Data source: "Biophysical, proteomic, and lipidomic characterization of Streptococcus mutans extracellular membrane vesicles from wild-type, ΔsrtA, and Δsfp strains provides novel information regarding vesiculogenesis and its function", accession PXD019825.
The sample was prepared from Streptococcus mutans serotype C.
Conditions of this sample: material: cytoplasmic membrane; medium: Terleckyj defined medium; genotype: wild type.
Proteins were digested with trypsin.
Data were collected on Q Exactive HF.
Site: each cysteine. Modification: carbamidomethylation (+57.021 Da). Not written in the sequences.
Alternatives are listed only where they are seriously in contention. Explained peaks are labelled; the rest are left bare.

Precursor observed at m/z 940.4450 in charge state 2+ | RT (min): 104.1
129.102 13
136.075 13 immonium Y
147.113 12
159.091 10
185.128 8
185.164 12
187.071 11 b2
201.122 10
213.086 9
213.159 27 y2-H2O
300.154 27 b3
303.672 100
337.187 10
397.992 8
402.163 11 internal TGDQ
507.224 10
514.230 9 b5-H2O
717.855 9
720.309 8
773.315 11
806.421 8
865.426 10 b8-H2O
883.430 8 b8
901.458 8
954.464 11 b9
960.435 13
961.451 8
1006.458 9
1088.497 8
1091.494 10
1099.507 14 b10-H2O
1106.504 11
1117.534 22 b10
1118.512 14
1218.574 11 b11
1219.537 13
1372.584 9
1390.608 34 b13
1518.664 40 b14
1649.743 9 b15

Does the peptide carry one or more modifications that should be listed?
No, there is none to report.

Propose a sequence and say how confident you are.
EGLMTTIHAYTGDQMVL (very high)

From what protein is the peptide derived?
Glyceraldehyde-3-phosphate dehydrogenase (gapC, Q8DVV3), residues 173 to 189.

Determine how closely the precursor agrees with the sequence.
The mass error is -5.4 ppm, as the calculated m/z is 940.4501.